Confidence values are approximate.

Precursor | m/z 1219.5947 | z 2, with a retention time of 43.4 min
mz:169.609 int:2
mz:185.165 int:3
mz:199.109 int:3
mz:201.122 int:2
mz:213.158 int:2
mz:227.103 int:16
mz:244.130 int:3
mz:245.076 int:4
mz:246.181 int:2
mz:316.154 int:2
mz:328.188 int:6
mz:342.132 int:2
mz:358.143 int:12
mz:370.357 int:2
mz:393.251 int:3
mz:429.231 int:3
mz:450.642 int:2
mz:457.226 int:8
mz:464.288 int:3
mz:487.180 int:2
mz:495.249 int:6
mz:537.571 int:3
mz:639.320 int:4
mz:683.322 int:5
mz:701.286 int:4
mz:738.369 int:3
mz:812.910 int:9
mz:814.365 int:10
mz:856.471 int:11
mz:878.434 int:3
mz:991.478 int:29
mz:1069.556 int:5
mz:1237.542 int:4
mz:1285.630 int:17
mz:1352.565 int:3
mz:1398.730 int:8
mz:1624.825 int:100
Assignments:
246.181  y2 +VK
393.251  y3 +F
464.288  y4 +A
856.471  y8
1069.556  y10 +NV
1285.630  y12 +SE
1398.730  y13 +I
1624.825  y15 +PE
812.910  y15(2+)
878.434  y16(2+) +M
991.478  y18(2+) +PE
213.158  b2 +VL
328.188  b3 +D
457.226  b4 +E
683.322  b6 +PE
814.365  b7 +M
185.165  a2
429.231  a4
199.109  internal EP-28
201.122  internal IS
227.103  internal EP
244.130  internal TAA
245.076  internal DE
342.132  internal DEP
358.143  internal PEM
Interpretation: VLDEPEMPEISENVGYTAAFVK (very strong)
Modified residues: none | Formula: C109H168N24O37S | Monoisotopic mass: 2437.1723 Da | Precursor mass error: +1.0 ppm | Share of listed intensity explained: 88% | Bonds covered: 12 of 21 | Residues whose order the peaks leave open: V1-L2, P5-E6, P8-E9, S11-E12, N13-V14, G15-A18, V21-K22

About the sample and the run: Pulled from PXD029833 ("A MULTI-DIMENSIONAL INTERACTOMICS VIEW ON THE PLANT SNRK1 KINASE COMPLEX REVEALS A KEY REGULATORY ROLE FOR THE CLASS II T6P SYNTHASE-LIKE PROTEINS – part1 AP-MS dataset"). Taxonomy: Arabidopsis thaliana. Proteins were proteolysed with trypsin.